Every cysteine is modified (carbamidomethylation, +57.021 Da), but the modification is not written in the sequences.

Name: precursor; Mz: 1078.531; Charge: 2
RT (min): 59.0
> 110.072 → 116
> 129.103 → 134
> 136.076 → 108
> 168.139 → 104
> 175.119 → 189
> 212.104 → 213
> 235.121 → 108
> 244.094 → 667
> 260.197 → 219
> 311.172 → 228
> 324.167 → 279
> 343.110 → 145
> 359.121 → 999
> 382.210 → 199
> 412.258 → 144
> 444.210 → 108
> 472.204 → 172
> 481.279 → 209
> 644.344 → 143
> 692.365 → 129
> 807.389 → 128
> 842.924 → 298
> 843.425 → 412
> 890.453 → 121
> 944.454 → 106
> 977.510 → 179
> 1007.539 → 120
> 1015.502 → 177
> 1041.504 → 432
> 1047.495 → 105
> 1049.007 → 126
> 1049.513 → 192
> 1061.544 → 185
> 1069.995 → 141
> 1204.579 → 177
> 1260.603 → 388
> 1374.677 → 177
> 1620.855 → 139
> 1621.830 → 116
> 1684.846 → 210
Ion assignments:
b3+: 359.121
b2+: 244.094
y9+: 1041.504
y15++ 13C: 843.425
y15++: 842.924
internal-PNV: 311.172
y2+: 260.197
internal-PN: 212.104
y15+: 1684.846
internal-PNVAV: 481.279
internal-PNVA: 382.210
y9-CH4SO+: 977.510
y12+: 1374.677
y10+: 1204.579
b4+: 472.204
internal-PNVAVY: 644.344
y1-H2O+: 129.103
y6+: 692.365
y7+: 807.389
y16-H2O++: 890.453
imm(H): 110.072
a4+: 444.210
imm(Y): 136.076
internal-PH: 235.121
y8+: 944.454
Potential peptides:
1) NEDIPNVAVYPHN[Deamidated]GM[Oxidation]IDLK, probability 99%
Mods: deamidation on N13 and oxidation on M15
Bond coverage: 10 of 18
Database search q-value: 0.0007
Observed mass: 2155.047 Da
Residues whose order the peaks leave open: N1-E2, P5-V7, A8-V9, G14-D17, L18-K19

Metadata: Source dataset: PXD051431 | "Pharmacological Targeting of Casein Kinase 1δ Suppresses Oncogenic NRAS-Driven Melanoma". Sample: Homo sapiens. Conditions of this sample: strain: SK-MEL-103; material: cells; treatment: bait: FLAG-S-NRAS Q61R; extract: tandem affinity purification (anti-FLAG then S-protein). Digestion enzyme: trypsin. MS instrument: Q Exactive | fragmentation: HCD.